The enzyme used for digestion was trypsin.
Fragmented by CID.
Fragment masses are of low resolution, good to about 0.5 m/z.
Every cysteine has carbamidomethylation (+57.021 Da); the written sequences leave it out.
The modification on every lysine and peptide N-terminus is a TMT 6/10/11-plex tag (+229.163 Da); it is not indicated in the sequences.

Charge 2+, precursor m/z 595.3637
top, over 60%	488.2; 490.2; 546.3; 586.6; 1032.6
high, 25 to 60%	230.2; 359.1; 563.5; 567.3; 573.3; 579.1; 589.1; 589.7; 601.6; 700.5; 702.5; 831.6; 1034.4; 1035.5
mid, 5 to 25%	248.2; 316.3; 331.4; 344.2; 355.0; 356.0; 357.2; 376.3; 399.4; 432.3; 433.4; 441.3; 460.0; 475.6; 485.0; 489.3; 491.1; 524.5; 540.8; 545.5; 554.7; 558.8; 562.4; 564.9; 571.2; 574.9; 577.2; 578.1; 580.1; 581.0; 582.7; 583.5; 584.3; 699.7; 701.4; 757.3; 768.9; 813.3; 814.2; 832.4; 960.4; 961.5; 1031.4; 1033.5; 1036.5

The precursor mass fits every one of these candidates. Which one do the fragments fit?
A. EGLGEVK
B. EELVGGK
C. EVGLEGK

EELVGGK, candidate B. Totals of matched b and y ions: 7 for A, 12 for B and 7 for C.

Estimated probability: 99%
Explained peaks:
490.2 y3
586.6 prec-H2O++
488.2 b2
601.6 b3
700.5 b4
589.7 y4
702.5 y5
573.3 a3
831.6 y6
359.1 b1
433.4 y2
489.3 b2 isotope
832.4 y6 isotope
376.3 y1
491.1 y3 isotope
331.4 a1
701.4 b4 isotope
757.3 b5
583.5 b3-H2O